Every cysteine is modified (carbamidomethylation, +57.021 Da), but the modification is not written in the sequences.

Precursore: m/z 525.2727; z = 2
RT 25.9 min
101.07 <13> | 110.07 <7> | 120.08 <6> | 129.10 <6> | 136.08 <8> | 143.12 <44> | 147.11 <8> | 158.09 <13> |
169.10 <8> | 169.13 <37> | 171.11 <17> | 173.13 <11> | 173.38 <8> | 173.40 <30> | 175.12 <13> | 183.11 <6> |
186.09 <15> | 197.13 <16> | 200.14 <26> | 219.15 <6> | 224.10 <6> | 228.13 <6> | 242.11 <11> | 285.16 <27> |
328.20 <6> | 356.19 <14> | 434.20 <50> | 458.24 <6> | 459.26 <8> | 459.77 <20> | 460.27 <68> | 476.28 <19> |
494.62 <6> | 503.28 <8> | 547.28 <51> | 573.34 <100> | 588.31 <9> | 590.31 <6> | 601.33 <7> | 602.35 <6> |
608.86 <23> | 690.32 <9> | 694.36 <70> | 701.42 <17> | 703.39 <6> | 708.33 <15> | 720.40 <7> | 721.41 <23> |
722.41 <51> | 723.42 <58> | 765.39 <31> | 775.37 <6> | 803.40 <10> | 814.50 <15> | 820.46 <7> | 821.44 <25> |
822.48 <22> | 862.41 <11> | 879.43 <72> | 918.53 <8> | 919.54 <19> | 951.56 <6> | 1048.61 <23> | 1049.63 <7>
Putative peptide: AVNAFLGSDR [0.99]
PTMs: none; Elemental formula: C45H72N14O15; Calculated monoisotopic mass: 1048.5302 Da; Precursor mass error: +0.7 ppm; Backbone bonds with an ion: 6 of 9; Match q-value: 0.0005; Taxon: Ferrimicrobium acidiphilum; Residues the ladder does not order: A1-V2, G7-D9
Assignments:
879.43,y8
694.36,y6
547.28,y5
434.20,y4
143.12,a2
765.39,y7
285.16,b3
171.11,b2
356.19,b4
175.12,y1
158.09,y1-NH3
862.41,y8-NH3
328.20,a4
120.08,Imm-F
Likely co-fragmented peptide: GTTVAPPHLVVTTGPK (3+), giving y1 147.11, y6 602.35, y7 701.42, y8 814.50, y9 951.56, y10 1048.61

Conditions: Species sampled: Ferrimicrobium acidiphilum DSM 19497. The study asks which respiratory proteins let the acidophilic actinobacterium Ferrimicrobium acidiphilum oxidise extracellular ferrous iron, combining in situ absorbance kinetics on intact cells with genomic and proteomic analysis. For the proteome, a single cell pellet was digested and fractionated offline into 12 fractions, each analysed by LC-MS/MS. The sample: run type: fraction series; strain: DSM 19497; material: cells; fraction: basic reverse phase fraction 09. The proteins had been digested by trypsin. Precursors were fragmented using HCD; instrument: Orbitrap Fusion.